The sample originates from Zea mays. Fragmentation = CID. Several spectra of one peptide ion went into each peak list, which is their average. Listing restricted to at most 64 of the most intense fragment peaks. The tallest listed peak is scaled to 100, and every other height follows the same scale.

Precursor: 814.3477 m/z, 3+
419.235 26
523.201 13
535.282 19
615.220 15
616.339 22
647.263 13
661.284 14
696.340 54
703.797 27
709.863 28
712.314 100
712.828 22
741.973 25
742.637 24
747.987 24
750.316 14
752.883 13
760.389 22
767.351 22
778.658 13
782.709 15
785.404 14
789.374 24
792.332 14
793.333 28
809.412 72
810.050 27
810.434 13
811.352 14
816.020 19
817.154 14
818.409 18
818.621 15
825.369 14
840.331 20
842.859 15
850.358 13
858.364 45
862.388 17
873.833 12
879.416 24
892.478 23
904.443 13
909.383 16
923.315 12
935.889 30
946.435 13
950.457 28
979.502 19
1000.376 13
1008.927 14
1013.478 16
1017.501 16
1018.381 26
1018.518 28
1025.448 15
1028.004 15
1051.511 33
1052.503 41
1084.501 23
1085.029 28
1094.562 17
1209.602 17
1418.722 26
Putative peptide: EAPEGSWTC(cam)PEC(cam)NNLNYPFR [90%]
Modifications: carbamidomethylation on C9 and carbamidomethylation on C12
Molecular formula: C105H149N29O35S2
Theoretical neutral mass: 2440.0212 Da
Explained intensity: 32%
Bond coverage: 7 of 19
Peak assignments: y11++ 712.314, y6+ 809.412, y5+ 696.340, b8+ 858.364, y14++ 935.889, y11-NH3++ 703.797, b9+ 1018.381, y3+ 419.235, b8-H2O+ 840.331, PEC(cam)NN internal 615.220, y13++ 842.859, y12++ 792.332, b9-H2O+ 1000.376